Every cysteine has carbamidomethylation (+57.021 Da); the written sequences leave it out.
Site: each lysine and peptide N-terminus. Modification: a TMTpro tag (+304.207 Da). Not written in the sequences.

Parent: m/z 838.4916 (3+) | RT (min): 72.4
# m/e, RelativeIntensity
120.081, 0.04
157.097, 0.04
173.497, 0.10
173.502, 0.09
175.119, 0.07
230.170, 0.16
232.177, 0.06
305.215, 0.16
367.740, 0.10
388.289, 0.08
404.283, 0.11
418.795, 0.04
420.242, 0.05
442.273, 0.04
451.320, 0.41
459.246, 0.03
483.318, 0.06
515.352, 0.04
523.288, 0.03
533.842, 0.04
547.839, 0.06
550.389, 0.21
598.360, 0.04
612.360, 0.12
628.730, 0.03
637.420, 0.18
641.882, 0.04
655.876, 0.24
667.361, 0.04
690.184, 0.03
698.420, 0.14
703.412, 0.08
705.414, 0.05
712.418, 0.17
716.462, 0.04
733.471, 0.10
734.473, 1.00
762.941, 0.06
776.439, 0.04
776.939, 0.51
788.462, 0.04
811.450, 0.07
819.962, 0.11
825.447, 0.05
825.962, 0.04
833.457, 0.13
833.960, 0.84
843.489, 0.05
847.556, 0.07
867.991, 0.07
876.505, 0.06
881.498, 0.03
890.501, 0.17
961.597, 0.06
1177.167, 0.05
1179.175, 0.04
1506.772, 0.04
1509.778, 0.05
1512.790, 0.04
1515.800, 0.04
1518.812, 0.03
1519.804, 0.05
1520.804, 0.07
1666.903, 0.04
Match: VKEEESLENIPSVK
P(correct): 99%
Mods: only the fixed ones; Elemental formula: C93[13C]21H192N20[15N]6O35; Precursor mass error: -1.6 ppm; Intensity explained: 66%; Measured neutral mass: 2512.453 Da; Residues the ladder does not order: none
Matched peaks: 305.215 whole tag; 367.740 y4(2+); 404.283 b1; 418.795 b2(2+); 451.320 y1; 483.318 b3(2+); 547.839 b4(2+); 550.389 y2; 612.360 b5(2+); 637.420 y3; 655.876 b6(2+); 703.412 b7-18(2+); 712.418 b7(2+); 716.462 y4-18; 734.473 y4; 776.939 b8(2+); 825.447 b9-17(2+); 833.960 b9(2+); 847.556 y5; 881.498 b10-18(2+); 890.501 b10(2+); 961.597 y6; 1666.903 b9

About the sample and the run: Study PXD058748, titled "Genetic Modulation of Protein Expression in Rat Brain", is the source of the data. The sample originates from Rattus norvegicus. Experimental condition: material: whole brain. The protease here was trypsin. The instrument in this experiment was Orbitrap Fusion; ions were fragmented by HCD.